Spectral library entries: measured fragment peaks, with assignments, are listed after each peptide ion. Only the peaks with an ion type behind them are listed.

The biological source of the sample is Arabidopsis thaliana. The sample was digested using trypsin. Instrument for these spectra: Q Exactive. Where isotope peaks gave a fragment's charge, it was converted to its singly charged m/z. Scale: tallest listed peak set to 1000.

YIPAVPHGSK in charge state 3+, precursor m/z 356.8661
{129.102, 28} (y1-18)
{136.075, 685} (Imm-Y)
{141.102, 214} (internal-PA-28)
{147.112, 35} (y1)
{169.096, 529} (internal-PA)
{195.087, 35} (internal-HG)
{207.123, 33} (internal-PH-28)
{234.144, 38} (y2)
{235.118, 160} (internal-PH)
{249.159, 773} (a2)
{263.141, 53} (y5^2)
{268.164, 125} (internal-PAV)
{277.154, 61} (b2)
{291.165, 201} (y3)
{292.139, 29} (internal-PHG)
{379.170, 57} (internal-PHGS)
{410.213, 40} (y4-18)
{428.224, 191} (y4)
{502.275, 32} (internal-PAVPH)
{507.265, 245} (y5-18)
{525.276, 1000} (y5)
{606.333, 47} (y6-18)
{624.343, 289} (y6)
{695.380, 472} (y7)
{774.422, 40} (y8-18)
{792.433, 506} (y8)
P(correct): 0.99